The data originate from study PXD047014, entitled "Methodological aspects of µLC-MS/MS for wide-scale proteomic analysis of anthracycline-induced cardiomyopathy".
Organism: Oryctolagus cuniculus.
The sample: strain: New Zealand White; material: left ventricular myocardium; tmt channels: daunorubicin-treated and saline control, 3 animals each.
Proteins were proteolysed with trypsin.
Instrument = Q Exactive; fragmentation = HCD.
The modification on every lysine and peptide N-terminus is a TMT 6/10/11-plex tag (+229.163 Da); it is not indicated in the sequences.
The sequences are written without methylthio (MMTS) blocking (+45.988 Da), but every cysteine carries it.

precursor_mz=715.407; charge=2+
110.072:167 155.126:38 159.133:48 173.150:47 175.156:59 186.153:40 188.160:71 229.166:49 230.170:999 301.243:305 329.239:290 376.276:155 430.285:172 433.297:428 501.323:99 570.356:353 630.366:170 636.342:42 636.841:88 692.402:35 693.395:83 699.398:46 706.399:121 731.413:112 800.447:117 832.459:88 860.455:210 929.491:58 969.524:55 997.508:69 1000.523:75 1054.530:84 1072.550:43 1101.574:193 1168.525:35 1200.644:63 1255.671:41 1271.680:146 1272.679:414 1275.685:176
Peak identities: y1 (376.276) | y2 (433.297) | y3 (570.356) | y4 (699.398) | y5 (800.447) | y6 (929.491) | y7 (1000.523) | y8 (1101.574) | b1 (329.239) | b2 (430.285) | b3 (501.323) | b4 (630.366) | b5 (731.413) | b6 (860.455) | b7 (997.508) | b8 (1054.530) | a1 (301.243) | a6 (832.459) | a7 (969.524) | precursor-H2O^2 (706.399) | immonium H (110.072) | cleaved tag (230.170)
Peptide call: VTAETEHGK [very high]
Share of listed intensity explained: 74% | Cleavages seen: 8 of 8 | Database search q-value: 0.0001 | Source protein: Myosin-7 (MYH7, G1TW48) | Residues: 59-67